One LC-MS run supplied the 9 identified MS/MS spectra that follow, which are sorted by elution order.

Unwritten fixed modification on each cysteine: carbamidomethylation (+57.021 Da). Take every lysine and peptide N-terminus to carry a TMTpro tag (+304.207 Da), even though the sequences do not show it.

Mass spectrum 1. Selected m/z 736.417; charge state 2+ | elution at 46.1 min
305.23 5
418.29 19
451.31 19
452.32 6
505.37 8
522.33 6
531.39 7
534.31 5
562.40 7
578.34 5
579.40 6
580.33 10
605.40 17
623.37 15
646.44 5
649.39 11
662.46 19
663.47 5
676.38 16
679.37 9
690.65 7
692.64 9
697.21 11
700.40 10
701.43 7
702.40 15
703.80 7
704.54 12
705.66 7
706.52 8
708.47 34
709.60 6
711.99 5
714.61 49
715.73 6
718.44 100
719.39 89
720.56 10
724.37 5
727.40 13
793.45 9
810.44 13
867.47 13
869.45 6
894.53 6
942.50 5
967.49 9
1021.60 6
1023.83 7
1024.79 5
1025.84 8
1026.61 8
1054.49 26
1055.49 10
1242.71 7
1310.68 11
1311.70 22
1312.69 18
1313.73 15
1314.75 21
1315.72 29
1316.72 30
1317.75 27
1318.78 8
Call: LCTMGPGK 0.90
Theoretical neutral mass: 1470.8184 Da
Explained intensity: 21%
Bond coverage: 6 of 7
Identified fragments:
305.23 5 unassigned
418.29 19 b1
451.31 19 y1
452.32 6 y1+i
505.37 8 unassigned
522.33 6 unassigned
531.39 7 unassigned
534.31 5 unassigned
562.40 7 unassigned
578.34 5 b2
579.40 6 unassigned
580.33 10 unassigned
605.40 17 y3
623.37 15 unassigned
646.44 5 unassigned
649.39 11 unassigned
662.46 19 y4
663.47 5 y4+i
676.38 16 unassigned
679.37 9 b3
690.65 7 unassigned
692.64 9 unassigned
697.21 11 unassigned
700.40 10 unassigned
701.43 7 unassigned
702.40 15 unassigned
703.80 7 unassigned
704.54 12 unassigned
705.66 7 unassigned
706.52 8 unassigned
708.47 34 unassigned
709.60 6 unassigned
711.99 5 unassigned
714.61 49 unassigned
715.73 6 unassigned
718.44 100 unassigned
719.39 89 unassigned
720.56 10 unassigned
724.37 5 unassigned
727.40 13 parent-18^2
793.45 9 y5
810.44 13 b4
867.47 13 b5
869.45 6 unassigned
894.53 6 y6
942.50 5 unassigned
967.49 9 unassigned
1021.60 6 b7
1023.83 7 unassigned
1024.79 5 unassigned
1025.84 8 unassigned
1026.61 8 unassigned
1054.49 26 y7
1055.49 10 y7+i
1242.71 7 unassigned
1310.68 11 unassigned
1311.70 22 unassigned
1312.69 18 unassigned
1313.73 15 unassigned
1314.75 21 unassigned
1315.72 29 unassigned
1316.72 30 unassigned
1317.75 27 unassigned
1318.78 8 unassigned

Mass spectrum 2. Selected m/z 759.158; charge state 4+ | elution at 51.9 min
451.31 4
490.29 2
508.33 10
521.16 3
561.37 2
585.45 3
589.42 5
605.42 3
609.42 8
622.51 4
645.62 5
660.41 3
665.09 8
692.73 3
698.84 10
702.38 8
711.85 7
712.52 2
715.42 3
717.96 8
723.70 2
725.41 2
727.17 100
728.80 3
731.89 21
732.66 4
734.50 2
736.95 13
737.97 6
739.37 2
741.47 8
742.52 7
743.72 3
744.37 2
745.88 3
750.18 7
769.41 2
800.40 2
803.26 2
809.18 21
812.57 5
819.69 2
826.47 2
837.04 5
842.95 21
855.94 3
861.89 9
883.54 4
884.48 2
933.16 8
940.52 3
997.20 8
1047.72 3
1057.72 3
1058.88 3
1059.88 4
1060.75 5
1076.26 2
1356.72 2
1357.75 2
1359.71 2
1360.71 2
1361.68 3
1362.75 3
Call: KHGCAFLVDEVQTGGGCTGK 0.99
Theoretical neutral mass: 3032.5993 Da
Explained intensity: 31%
Bond coverage: 8 of 19
Identified fragments:
451.31 4 y1
490.29 2 unassigned
508.33 10 y2
521.16 3 unassigned
561.37 2 unassigned
585.45 3 unassigned
589.42 5 unassigned
605.42 3 unassigned
609.42 8 y3
622.51 4 unassigned
645.62 5 unassigned
660.41 3 unassigned
665.09 8 b12^3
692.73 3 unassigned
698.84 10 b13^3
702.38 8 unassigned
711.85 7 unassigned
712.52 2 unassigned
715.42 3 unassigned
717.96 8 unassigned
723.70 2 unassigned
725.41 2 unassigned
727.17 100 unassigned
728.80 3 unassigned
731.89 21 unassigned
732.66 4 unassigned
734.50 2 unassigned
736.95 13 b15^3
737.97 6 unassigned
739.37 2 unassigned
741.47 8 unassigned
742.52 7 unassigned
743.72 3 unassigned
744.37 2 unassigned
745.88 3 unassigned
750.18 7 unassigned
769.41 2 y4
800.40 2 unassigned
803.26 2 unassigned
809.18 21 b17^3
812.57 5 unassigned
819.69 2 unassigned
826.47 2 y5
837.04 5 unassigned
842.95 21 b18^3
855.94 3 unassigned
861.89 9 b19^3
883.54 4 unassigned
884.48 2 unassigned
933.16 8 b11^2
940.52 3 y7
997.20 8 b12^2
1047.72 3 b13^2
1057.72 3 unassigned
1058.88 3 unassigned
1059.88 4 unassigned
1060.75 5 unassigned
1076.26 2 unassigned
1356.72 2 unassigned
1357.75 2 unassigned
1359.71 2 unassigned
1360.71 2 unassigned
1361.68 3 unassigned
1362.75 3 unassigned

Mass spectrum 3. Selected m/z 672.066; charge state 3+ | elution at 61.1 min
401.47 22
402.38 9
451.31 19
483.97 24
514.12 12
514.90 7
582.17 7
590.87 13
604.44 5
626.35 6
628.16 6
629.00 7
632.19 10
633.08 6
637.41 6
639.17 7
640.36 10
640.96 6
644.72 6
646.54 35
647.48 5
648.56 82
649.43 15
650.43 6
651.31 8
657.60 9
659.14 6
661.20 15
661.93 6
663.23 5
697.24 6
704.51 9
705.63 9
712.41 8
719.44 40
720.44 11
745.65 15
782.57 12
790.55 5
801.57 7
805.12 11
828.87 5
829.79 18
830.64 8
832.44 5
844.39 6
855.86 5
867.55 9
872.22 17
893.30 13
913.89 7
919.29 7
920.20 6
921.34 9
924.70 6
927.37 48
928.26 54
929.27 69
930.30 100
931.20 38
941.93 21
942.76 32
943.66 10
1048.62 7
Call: TVVDLSEVYKPR 0.99
Theoretical neutral mass: 2013.1756 Da
Explained intensity: 24%
Bond coverage: 8 of 11
Identified fragments:
401.47 22 unassigned
402.38 9 unassigned
451.31 19 b6-18^2
483.97 24 y5^2
514.12 12 unassigned
514.90 7 unassigned
582.17 7 unassigned
590.87 13 unassigned
604.44 5 b3
626.35 6 unassigned
628.16 6 unassigned
629.00 7 unassigned
632.19 10 unassigned
633.08 6 unassigned
637.41 6 unassigned
639.17 7 unassigned
640.36 10 unassigned
640.96 6 unassigned
644.72 6 unassigned
646.54 35 unassigned
647.48 5 unassigned
648.56 82 y8^2
649.43 15 unassigned
650.43 6 unassigned
651.31 8 unassigned
657.60 9 unassigned
659.14 6 unassigned
661.20 15 unassigned
661.93 6 unassigned
663.23 5 unassigned
697.24 6 unassigned
704.51 9 y3
705.63 9 unassigned
712.41 8 unassigned
719.44 40 b4
720.44 11 b4+i
745.65 15 unassigned
782.57 12 unassigned
790.55 5 unassigned
801.57 7 unassigned
805.12 11 y11^2
828.87 5 unassigned
829.79 18 unassigned
830.64 8 unassigned
832.44 5 b5
844.39 6 unassigned
855.86 5 unassigned
867.55 9 y4
872.22 17 b10^2
893.30 13 unassigned
913.89 7 unassigned
919.29 7 unassigned
920.20 6 unassigned
921.34 9 unassigned
924.70 6 unassigned
927.37 48 unassigned
928.26 54 unassigned
929.27 69 unassigned
930.30 100 unassigned
931.20 38 unassigned
941.93 21 unassigned
942.76 32 unassigned
943.66 10 unassigned
1048.62 7 b7

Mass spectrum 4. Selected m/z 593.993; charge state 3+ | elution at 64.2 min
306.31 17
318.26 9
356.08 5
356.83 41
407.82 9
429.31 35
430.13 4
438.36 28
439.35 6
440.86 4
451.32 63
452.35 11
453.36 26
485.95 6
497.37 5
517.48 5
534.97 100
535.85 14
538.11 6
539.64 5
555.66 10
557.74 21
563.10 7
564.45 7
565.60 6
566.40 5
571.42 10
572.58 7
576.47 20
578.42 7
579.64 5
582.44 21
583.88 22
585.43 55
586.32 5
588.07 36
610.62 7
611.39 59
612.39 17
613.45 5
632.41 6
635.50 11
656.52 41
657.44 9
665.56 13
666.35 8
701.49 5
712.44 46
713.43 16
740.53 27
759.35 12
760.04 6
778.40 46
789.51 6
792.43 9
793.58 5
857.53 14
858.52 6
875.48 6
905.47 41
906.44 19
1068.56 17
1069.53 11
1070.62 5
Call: VIDCLYTCK 0.99
Theoretical neutral mass: 1778.9556 Da
Explained intensity: 63%
Bond coverage: 7 of 8
Identified fragments:
306.31 17 y2^2
318.26 9 unassigned
356.08 5 unassigned
356.83 41 y3^2
407.82 9 unassigned
429.31 35 unassigned
430.13 4 unassigned
438.36 28 y4^2
439.35 6 unassigned
440.86 4 unassigned
451.32 63 y1
452.35 11 y1+i
453.36 26 b5^2
485.95 6 unassigned
497.37 5 unassigned
517.48 5 b2
534.97 100 b6^2
535.85 14 unassigned
538.11 6 unassigned
539.64 5 unassigned
555.66 10 unassigned
557.74 21 unassigned
563.10 7 unassigned
564.45 7 unassigned
565.60 6 unassigned
566.40 5 unassigned
571.42 10 unassigned
572.58 7 unassigned
576.47 20 b7-18^2
578.42 7 unassigned
579.64 5 unassigned
582.44 21 unassigned
583.88 22 unassigned
585.43 55 b7^2
586.32 5 unassigned
588.07 36 parent-18^3
610.62 7 unassigned
611.39 59 y2
612.39 17 y2+i
613.45 5 unassigned
632.41 6 b3
635.50 11 unassigned
656.52 41 b8-18^2
657.44 9 unassigned
665.56 13 b8^2
666.35 8 unassigned
701.49 5 unassigned
712.44 46 y3
713.43 16 y3+i
740.53 27 unassigned
759.35 12 unassigned
760.04 6 unassigned
778.40 46 unassigned
789.51 6 unassigned
792.43 9 b4
793.58 5 b4+i
857.53 14 unassigned
858.52 6 unassigned
875.48 6 y4
905.47 41 b5
906.44 19 b5+i
1068.56 17 b6
1069.53 11 b6+i
1070.62 5 unassigned

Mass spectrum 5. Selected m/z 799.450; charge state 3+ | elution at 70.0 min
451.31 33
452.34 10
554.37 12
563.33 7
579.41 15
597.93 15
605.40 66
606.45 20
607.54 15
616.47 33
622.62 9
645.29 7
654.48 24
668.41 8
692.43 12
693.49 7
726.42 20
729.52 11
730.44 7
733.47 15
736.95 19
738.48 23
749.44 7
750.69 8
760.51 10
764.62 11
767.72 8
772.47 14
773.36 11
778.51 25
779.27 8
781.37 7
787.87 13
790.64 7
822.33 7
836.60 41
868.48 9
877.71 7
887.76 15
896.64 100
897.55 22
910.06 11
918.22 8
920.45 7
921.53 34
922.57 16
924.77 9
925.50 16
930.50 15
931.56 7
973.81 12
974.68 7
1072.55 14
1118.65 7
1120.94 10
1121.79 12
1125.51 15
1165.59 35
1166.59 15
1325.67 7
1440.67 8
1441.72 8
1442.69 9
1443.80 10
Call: STLTTLPFPGAEANSPGK 0.90
Theoretical neutral mass: 2395.3244 Da
Explained intensity: 45%
Bond coverage: 6 of 17
Identified fragments:
451.31 33 y1
452.34 10 y1+i
554.37 12 unassigned
563.33 7 unassigned
579.41 15 unassigned
597.93 15 unassigned
605.40 66 y3
606.45 20 unassigned
607.54 15 unassigned
616.47 33 y10^2
622.62 9 unassigned
645.29 7 unassigned
654.48 24 unassigned
668.41 8 unassigned
692.43 12 y4
693.49 7 y4+i
726.42 20 unassigned
729.52 11 y12-18^2
730.44 7 unassigned
733.47 15 unassigned
736.95 19 unassigned
738.48 23 y12^2
749.44 7 unassigned
750.69 8 unassigned
760.51 10 b12^2
764.62 11 unassigned
767.72 8 unassigned
772.47 14 unassigned
773.36 11 unassigned
778.51 25 unassigned
779.27 8 unassigned
781.37 7 unassigned
787.87 13 unassigned
790.64 7 unassigned
822.33 7 unassigned
836.60 41 y14-18^2
868.48 9 unassigned
877.71 7 unassigned
887.76 15 unassigned
896.64 100 b15^2
897.55 22 unassigned
910.06 11 unassigned
918.22 8 unassigned
920.45 7 unassigned
921.53 34 b6
922.57 16 b6+i
924.77 9 unassigned
925.50 16 unassigned
930.50 15 unassigned
931.56 7 unassigned
973.81 12 b17^2
974.68 7 unassigned
1072.55 14 unassigned
1118.65 7 unassigned
1120.94 10 unassigned
1121.79 12 unassigned
1125.51 15 unassigned
1165.59 35 b8
1166.59 15 b8+i
1325.67 7 unassigned
1440.67 8 unassigned
1441.72 8 unassigned
1442.69 9 unassigned
1443.80 10 unassigned

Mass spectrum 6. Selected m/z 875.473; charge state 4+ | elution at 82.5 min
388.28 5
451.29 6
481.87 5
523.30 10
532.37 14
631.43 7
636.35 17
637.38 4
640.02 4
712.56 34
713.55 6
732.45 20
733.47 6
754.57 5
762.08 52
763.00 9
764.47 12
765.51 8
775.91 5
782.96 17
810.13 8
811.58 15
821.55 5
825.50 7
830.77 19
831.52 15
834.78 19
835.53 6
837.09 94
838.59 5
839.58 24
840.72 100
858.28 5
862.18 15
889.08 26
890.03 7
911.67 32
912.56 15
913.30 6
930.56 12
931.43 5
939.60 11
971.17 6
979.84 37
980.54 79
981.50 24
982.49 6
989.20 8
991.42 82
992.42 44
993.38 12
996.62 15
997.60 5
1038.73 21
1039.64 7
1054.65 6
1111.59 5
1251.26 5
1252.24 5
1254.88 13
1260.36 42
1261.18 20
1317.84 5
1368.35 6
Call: FAIQTDPNSNDGLVTVVKPIDFETNR 0.99
Theoretical neutral mass: 3497.8651 Da
Explained intensity: 67%
Bond coverage: 13 of 25
Identified fragments:
388.28 5 unassigned
451.29 6 unassigned
481.87 5 unassigned
523.30 10 b2
532.37 14 unassigned
631.43 7 unassigned
636.35 17 b3
637.38 4 b3+i
640.02 4 unassigned
712.56 34 y9^2
713.55 6 unassigned
732.45 20 unassigned
733.47 6 unassigned
754.57 5 unassigned
762.08 52 y10^2
763.00 9 unassigned
764.47 12 b4
765.51 8 b4+i
775.91 5 unassigned
782.96 17 b12^2
810.13 8 unassigned
811.58 15 y11^2
821.55 5 unassigned
825.50 7 unassigned
830.77 19 unassigned
831.52 15 unassigned
834.78 19 unassigned
835.53 6 unassigned
837.09 94 unassigned
838.59 5 unassigned
839.58 24 b13^2
840.72 100 y20^3
858.28 5 unassigned
862.18 15 y12^2
889.08 26 b14^2
890.03 7 unassigned
911.67 32 y13^2
912.56 15 unassigned
913.30 6 unassigned
930.56 12 b15-18^2
931.43 5 unassigned
939.60 11 b15^2
971.17 6 unassigned
979.84 37 b16-18^2
980.54 79 b6
981.50 24 b6+i
982.49 6 unassigned
989.20 8 b16^2
991.42 82 y8
992.42 44 y8+i
993.38 12 unassigned
996.62 15 y15^2
997.60 5 unassigned
1038.73 21 b17^2
1039.64 7 unassigned
1054.65 6 unassigned
1111.59 5 unassigned
1251.26 5 y20-18^2
1252.24 5 unassigned
1254.88 13 b18^2
1260.36 42 y20^2
1261.18 20 unassigned
1317.84 5 y21^2
1368.35 6 y22^2

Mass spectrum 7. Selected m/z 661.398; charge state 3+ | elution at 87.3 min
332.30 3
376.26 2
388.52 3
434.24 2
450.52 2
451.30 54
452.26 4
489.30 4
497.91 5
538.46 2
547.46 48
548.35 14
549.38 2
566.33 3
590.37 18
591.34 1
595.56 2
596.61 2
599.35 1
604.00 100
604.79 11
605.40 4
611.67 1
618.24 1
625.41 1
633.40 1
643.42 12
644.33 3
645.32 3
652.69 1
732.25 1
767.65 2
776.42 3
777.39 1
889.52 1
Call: VNFTVEVLLPDK 0.90
Theoretical neutral mass: 1981.1745 Da
Explained intensity: 71%
Bond coverage: 6 of 11
Identified fragments:
332.30 3 y3^2
376.26 2 a1
388.52 3 unassigned
434.24 2 unassigned
450.52 2 unassigned
451.30 54 y1
452.26 4 y1+i
489.30 4 unassigned
497.91 5 b6^2
538.46 2 unassigned
547.46 48 b7^2
548.35 14 unassigned
549.38 2 unassigned
566.33 3 y2
590.37 18 unassigned
591.34 1 unassigned
595.56 2 unassigned
596.61 2 unassigned
599.35 1 unassigned
604.00 100 b8^2
604.79 11 unassigned
605.40 4 unassigned
611.67 1 unassigned
618.24 1 unassigned
625.41 1 unassigned
633.40 1 unassigned
643.42 12 unassigned
644.33 3 unassigned
645.32 3 y3-18
652.69 1 unassigned
732.25 1 unassigned
767.65 2 unassigned
776.42 3 y4
777.39 1 y4+i
889.52 1 unassigned

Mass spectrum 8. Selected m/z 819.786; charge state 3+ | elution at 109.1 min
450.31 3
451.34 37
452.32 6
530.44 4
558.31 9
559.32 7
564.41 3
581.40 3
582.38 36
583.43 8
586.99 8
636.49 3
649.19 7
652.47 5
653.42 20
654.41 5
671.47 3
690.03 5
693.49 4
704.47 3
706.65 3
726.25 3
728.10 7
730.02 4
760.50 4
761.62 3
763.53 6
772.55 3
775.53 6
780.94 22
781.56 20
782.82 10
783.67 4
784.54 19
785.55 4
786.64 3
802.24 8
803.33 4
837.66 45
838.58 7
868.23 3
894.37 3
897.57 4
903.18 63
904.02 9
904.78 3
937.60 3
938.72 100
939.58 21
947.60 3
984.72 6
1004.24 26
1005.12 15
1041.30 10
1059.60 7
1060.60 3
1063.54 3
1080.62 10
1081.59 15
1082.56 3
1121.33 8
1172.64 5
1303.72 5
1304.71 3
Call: LDLENAVLMQELMAMK 0.99
Theoretical neutral mass: 2456.3338 Da
Explained intensity: 63%
Bond coverage: 9 of 15
Identified fragments:
450.31 3 unassigned
451.34 37 y1
452.32 6 y1+i
530.44 4 unassigned
558.31 9 unassigned
559.32 7 unassigned
564.41 3 y2-18
581.40 3 unassigned
582.38 36 y2
583.43 8 y2+i
586.99 8 b8^2
636.49 3 unassigned
649.19 7 unassigned
652.47 5 b9^2
653.42 20 y3
654.41 5 y3+i
671.47 3 unassigned
690.03 5 unassigned
693.49 4 unassigned
704.47 3 unassigned
706.65 3 unassigned
726.25 3 unassigned
728.10 7 unassigned
730.02 4 unassigned
760.50 4 unassigned
761.62 3 unassigned
763.53 6 unassigned
772.55 3 unassigned
775.53 6 b4
780.94 22 b11^2
781.56 20 unassigned
782.82 10 unassigned
783.67 4 unassigned
784.54 19 y4
785.55 4 y4+i
786.64 3 unassigned
802.24 8 unassigned
803.33 4 unassigned
837.66 45 b12^2
838.58 7 unassigned
868.23 3 unassigned
894.37 3 unassigned
897.57 4 y5
903.18 63 b13^2
904.02 9 unassigned
904.78 3 unassigned
937.60 3 unassigned
938.72 100 b14^2
939.58 21 unassigned
947.60 3 unassigned
984.72 6 unassigned
1004.24 26 b15^2
1005.12 15 unassigned
1041.30 10 unassigned
1059.60 7 b7
1060.60 3 b7+i
1063.54 3 unassigned
1080.62 10 unassigned
1081.59 15 unassigned
1082.56 3 unassigned
1121.33 8 unassigned
1172.64 5 b8
1303.72 5 b9
1304.71 3 b9+i

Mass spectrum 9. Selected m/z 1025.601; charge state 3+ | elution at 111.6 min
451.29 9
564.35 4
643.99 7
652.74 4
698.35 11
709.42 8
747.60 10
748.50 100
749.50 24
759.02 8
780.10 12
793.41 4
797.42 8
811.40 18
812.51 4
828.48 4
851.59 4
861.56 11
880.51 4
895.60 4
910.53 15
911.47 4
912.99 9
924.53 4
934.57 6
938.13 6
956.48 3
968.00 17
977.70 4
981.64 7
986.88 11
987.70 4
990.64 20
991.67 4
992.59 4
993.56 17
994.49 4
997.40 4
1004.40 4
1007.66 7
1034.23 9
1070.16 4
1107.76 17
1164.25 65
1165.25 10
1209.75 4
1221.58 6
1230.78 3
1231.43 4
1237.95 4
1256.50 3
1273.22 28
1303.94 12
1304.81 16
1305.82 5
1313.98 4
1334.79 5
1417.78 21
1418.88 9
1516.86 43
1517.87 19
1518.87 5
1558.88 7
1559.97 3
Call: IADFELPTIIVPEQTIEIPSIK 0.90
Theoretical neutral mass: 3073.7812 Da
Explained intensity: 65%
Bond coverage: 11 of 21
Identified fragments:
451.29 9 y1
564.35 4 y2
643.99 7 unassigned
652.74 4 unassigned
698.35 11 unassigned
709.42 8 b10^2
747.60 10 unassigned
748.50 100 y4
749.50 24 y4+i
759.02 8 b11^2
780.10 12 y11^2
793.41 4 unassigned
797.42 8 unassigned
811.40 18 unassigned
812.51 4 unassigned
828.48 4 unassigned
851.59 4 unassigned
861.56 11 y5
880.51 4 b5
895.60 4 unassigned
910.53 15 unassigned
911.47 4 unassigned
912.99 9 unassigned
924.53 4 unassigned
934.57 6 unassigned
938.13 6 unassigned
956.48 3 unassigned
968.00 17 unassigned
977.70 4 b15-18^2
981.64 7 unassigned
986.88 11 b15^2
987.70 4 unassigned
990.64 20 y6
991.67 4 y6+i
992.59 4 unassigned
993.56 17 b6
994.49 4 b6+i
997.40 4 unassigned
1004.40 4 unassigned
1007.66 7 unassigned
1034.23 9 b16-18^2
1070.16 4 unassigned
1107.76 17 b17^2
1164.25 65 b18^2
1165.25 10 unassigned
1209.75 4 unassigned
1221.58 6 unassigned
1230.78 3 unassigned
1231.43 4 unassigned
1237.95 4 unassigned
1256.50 3 unassigned
1273.22 28 unassigned
1303.94 12 b21-18^2
1304.81 16 b9
1305.82 5 b9+i
1313.98 4 unassigned
1334.79 5 unassigned
1417.78 21 b10
1418.88 9 b10+i
1516.86 43 b11
1517.87 19 b11+i
1518.87 5 unassigned
1558.88 7 y11
1559.97 3 y11+i

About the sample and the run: The sample was obtained from Homo sapiens. Protein digestion was performed with trypsin. Precursors were fragmented using CID; instrument: Orbitrap Eclipse. MS2 resolution: low (0.5 m/z tolerance).